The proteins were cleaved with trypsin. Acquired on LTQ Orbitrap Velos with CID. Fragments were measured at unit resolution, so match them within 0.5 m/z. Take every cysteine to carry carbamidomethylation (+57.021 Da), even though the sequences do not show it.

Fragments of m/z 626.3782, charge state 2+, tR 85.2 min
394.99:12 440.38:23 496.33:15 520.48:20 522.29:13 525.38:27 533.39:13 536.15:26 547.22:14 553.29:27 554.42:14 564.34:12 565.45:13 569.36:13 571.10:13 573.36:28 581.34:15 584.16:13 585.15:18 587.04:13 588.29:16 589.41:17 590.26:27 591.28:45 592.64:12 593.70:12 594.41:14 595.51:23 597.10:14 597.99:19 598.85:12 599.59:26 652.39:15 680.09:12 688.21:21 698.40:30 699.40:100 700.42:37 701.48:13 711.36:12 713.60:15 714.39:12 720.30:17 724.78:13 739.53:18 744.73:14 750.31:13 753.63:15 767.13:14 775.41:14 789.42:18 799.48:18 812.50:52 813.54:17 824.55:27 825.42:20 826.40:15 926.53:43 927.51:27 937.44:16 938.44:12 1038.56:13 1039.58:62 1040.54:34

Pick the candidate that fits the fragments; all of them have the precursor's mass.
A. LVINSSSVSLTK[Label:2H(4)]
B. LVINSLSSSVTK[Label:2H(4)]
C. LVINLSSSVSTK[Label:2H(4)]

Candidate C: LVINLSSSVSTK[Label:2H(4)].

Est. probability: 99%
Fragment ions:
m/z 525.38: y(5)
m/z 699.40: y(7)
m/z 812.50: y(8)
m/z 926.53: y(9)
m/z 1039.58: y(10)
m/z 520.48: y(10)++
m/z 440.38: b(4)
m/z 553.29: b(5)
m/z 700.42: y(7) isotope
m/z 813.54: y(8) isotope
m/z 927.51: y(9) isotope
m/z 1040.54: y(10) isotope